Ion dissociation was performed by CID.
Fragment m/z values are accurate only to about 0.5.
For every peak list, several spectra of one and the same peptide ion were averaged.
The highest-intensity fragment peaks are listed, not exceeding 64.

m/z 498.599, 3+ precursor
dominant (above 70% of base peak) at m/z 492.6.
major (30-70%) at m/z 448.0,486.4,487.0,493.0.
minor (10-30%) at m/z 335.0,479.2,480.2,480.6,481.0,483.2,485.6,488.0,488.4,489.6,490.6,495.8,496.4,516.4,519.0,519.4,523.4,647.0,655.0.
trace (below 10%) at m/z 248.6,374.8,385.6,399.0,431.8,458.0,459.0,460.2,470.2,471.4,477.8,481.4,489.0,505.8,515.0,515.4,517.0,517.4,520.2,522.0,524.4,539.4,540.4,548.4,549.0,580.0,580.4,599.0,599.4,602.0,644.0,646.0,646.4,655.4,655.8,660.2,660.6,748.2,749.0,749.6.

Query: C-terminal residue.
Arginine, written R.

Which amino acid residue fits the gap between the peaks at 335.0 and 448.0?
The gap equals 113.0 and corresponds to leucine or isoleucine (L/I), which has a residue mass of 113.1.

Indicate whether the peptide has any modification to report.
Yes, it bears oxidation on M7 and carbamidomethylation on C12.

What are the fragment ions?
335.0 [y2 +C(cam)R], 448.0 [y3 +L], 519.0 [y4 +A], 647.0 [y5 +Q], 748.2 [y6 +T], 655.4 [y11++], 399.0 [b4], 488.4 [b9++], 660.2 [b12++ +ALC(cam)], 492.6 [p-H2O+++]

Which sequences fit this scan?
LATLVTM(ox)TQALC(cam)R
Confidence: 0.99

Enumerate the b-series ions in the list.
b4, b9 and b12.

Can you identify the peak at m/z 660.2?
The peak at m/z 660.2 is assigned to b12++, which represents the first 12 residues (LATLVTMTQALC), charge 2+.